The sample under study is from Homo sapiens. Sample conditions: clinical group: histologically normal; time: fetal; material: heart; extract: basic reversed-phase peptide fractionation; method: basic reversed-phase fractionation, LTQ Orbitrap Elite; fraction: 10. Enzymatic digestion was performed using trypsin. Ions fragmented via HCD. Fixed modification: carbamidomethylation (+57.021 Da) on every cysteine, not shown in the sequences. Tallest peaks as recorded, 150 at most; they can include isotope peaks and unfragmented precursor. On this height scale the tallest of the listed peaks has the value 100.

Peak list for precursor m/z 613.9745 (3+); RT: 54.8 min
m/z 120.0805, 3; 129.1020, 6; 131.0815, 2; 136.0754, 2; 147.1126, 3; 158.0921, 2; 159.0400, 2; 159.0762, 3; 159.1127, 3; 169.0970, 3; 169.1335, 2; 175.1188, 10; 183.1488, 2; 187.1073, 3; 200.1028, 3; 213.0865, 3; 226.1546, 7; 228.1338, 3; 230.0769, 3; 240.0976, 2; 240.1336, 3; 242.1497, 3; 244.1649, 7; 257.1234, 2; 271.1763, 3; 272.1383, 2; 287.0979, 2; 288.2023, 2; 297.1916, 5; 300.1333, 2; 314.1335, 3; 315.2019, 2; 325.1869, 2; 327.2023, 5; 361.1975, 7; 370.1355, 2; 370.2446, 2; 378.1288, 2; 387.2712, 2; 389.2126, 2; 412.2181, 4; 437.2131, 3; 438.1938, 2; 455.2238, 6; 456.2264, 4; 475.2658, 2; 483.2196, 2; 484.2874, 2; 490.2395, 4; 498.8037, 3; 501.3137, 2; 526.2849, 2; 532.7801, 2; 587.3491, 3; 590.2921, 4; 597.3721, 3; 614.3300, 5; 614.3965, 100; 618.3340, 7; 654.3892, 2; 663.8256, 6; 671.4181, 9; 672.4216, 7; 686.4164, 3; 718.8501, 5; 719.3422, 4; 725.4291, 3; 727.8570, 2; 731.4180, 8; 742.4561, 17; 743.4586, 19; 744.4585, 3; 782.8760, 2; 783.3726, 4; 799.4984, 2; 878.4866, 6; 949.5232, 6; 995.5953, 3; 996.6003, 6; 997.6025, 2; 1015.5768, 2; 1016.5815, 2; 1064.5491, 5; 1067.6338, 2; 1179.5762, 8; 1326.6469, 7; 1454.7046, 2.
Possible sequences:
  VSAQQFDDAFLKEWR (firm)
Mods: none | Theoretical neutral mass: 1838.8951 Da | Precursor error: +3.5 ppm | Matched intensity: 28% | From protein: GPI ethanolamine phosphate transferase 1 (PIGN, O95427) | Location: 296-310 | Organism: Homo sapiens | Neutral mass: 1838.902 Da | Residues the ladder does not order: V1-S2, A3-Q4
Peaks accounted for:
175.1188: y_1
361.1975: y_2
490.2395: y_3
618.3340: y_4
731.4180: y_5
878.4866: y_6
949.5232: y_7
475.2658: y_7++
1064.5491: y_8
532.7801: y_8++
1179.5762: y_9
590.2921: y_9++
1326.6469: y_10
663.8256: y_10++
1454.7046: y_11
727.8570: y_11++
187.1073: b_2
158.0921: y_1-NH3
718.8501: y_11-H2O++
719.3422: y_11-NH3++
782.8760: y_12-H2O++
783.3726: y_12-NH3++
169.0970: b_2-H2O
240.1336: b_3-H2O
159.1127: a_2
378.1288: internal FDD
120.0805: imm. F